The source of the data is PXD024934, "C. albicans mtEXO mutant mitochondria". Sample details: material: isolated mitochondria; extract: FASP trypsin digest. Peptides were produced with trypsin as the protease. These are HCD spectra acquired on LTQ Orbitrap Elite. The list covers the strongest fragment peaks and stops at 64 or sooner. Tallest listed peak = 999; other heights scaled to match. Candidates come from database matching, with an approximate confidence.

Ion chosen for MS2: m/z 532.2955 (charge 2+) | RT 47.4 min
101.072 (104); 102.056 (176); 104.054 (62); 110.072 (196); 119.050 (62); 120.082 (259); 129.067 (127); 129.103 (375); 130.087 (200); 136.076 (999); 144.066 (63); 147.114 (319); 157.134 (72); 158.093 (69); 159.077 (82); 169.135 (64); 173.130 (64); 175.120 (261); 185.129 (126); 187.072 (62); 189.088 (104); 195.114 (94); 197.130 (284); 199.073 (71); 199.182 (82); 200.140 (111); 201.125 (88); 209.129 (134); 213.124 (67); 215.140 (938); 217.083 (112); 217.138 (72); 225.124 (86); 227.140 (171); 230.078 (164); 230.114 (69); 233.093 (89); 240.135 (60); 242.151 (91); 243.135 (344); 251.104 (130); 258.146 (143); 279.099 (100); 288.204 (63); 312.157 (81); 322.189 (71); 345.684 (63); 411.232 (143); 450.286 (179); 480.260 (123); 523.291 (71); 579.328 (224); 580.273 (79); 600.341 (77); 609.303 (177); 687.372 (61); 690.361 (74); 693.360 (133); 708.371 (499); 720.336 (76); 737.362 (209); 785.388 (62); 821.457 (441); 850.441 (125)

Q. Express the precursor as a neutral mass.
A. Take the m/z, subtract 1.00728, multiply what remains by 2, and you get 1062.576 Da.

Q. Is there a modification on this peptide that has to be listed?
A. None to report.

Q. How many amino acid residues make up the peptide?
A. Residues: 8.

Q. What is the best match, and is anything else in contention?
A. {"EIIEEFRK": "99%"}

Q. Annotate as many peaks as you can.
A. 102.056 (a(1)), 120.082 (imm. F), 129.103 (y(1)-18), 130.087 (y(1)-17), 147.114 (y(1)), 215.140 (a(2)), 225.124 (b(2)-18), 243.135 (b(2)), 345.684 (y(5)-18^2), 411.232 (y(6)^2), 450.286 (y(3)), 523.291 (prec-18^2), 579.328 (y(4)), 690.361 (y(5)-18), 708.371 (y(5)), 821.457 (y(6))

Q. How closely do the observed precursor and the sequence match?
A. Calculated m/z 532.2928 implies an error of +5.2 ppm.

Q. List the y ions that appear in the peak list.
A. y1, y3, y4, y5 and y6.

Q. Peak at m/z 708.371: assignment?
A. You are looking at y(5) at m/z 708.371, which corresponds to the last 5 residues (EEFRK), charge 1+.